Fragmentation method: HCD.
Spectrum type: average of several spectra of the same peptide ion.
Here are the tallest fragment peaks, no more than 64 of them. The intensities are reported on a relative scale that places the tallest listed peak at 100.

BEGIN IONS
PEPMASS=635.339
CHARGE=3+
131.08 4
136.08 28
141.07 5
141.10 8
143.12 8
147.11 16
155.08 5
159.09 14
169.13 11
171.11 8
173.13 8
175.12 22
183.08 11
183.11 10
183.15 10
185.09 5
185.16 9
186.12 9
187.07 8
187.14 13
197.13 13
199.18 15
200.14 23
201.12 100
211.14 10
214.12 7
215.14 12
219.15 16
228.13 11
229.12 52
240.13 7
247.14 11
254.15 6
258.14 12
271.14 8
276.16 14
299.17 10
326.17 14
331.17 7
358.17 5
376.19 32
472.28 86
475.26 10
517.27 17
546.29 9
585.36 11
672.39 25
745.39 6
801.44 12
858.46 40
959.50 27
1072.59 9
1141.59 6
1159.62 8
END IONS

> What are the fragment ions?
147.11 y1 +K | 276.16 y2 +E | 472.28 y4 +PV | 585.36 y5 +L | 672.39 y6 +S | 801.44 y7 +E | 858.46 y8 +G | 959.50 y9 +T | 1072.59 y10 +L | 1159.62 y11 +S | 229.12 b2 +DL | 376.19 b3 +F | 475.26 b4 +V | 546.29 b5 +A | 745.39 b7 +QA | 258.14 y2-H2O | 358.17 b3-H2O | 201.12 a2 | 143.12 internal-VA-CO | 169.13 internal-PV-CO | 171.11 internal-VA | 183.15 internal-LP-CO | 187.07 internal-GE | 187.14 internal-LT-CO | 197.13 internal-PV | 211.14 internal-LP | 215.14 internal-LT | 219.15 internal-FV-CO | 247.14 internal-FV | 271.14 internal-AQA | 299.17 internal-VAQ | 326.17 internal-PVE

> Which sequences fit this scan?
DLFVAQASLTGESLPVEK, probability 99%

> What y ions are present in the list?
y1, y2, y4, y5, y6, y7, y8, y9, y10 and y11.

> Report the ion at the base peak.
The m/z 201.12 peak is a2, meaning the first 2 residues (DL), charge 1+, minus CO.